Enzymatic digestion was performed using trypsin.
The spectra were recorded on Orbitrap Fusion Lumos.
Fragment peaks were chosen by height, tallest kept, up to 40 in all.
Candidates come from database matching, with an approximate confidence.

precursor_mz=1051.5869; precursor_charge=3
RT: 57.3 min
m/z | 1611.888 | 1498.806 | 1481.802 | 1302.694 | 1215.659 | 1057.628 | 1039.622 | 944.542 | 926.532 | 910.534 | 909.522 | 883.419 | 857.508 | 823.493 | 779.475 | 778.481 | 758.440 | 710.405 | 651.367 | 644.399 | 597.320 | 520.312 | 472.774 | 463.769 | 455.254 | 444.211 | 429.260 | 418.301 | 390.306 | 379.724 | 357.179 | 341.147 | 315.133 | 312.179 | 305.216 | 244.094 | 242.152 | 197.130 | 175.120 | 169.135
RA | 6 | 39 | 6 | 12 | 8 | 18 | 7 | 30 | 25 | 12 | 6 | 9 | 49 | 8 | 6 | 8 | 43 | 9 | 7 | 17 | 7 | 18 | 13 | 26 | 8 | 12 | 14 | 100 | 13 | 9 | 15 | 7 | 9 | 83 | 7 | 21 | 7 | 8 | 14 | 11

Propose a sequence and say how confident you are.
* (tmtpro)-IPENVSLQDAAVLPVSYGTAILAVDHR (high, 99%)

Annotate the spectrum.
175.12 is y1, 312.18 is y2, 597.32 is y5, 710.41 is y6, 823.49 is y7, 1215.66 is y11, 1302.69 is y12, 1498.81 is y14, 1611.89 is y15, 418.30 is b1, 644.40 is b3, 758.44 is b4, 857.51 is b5, 944.54 is b6, 1057.63 is b7, 1481.80 is y14-17, 926.53 is b6-18, 1039.62 is b7-18, 390.31 is a1, 169.14 is internal PV-28, 197.13 is internal PV, 242.15 is internal LQ, 244.09 is internal EN, 315.13 is internal QDA, 341.15 is internal PEN, 357.18 is internal LQD, 444.21 is internal SLQD, 305.22 is cleaved tag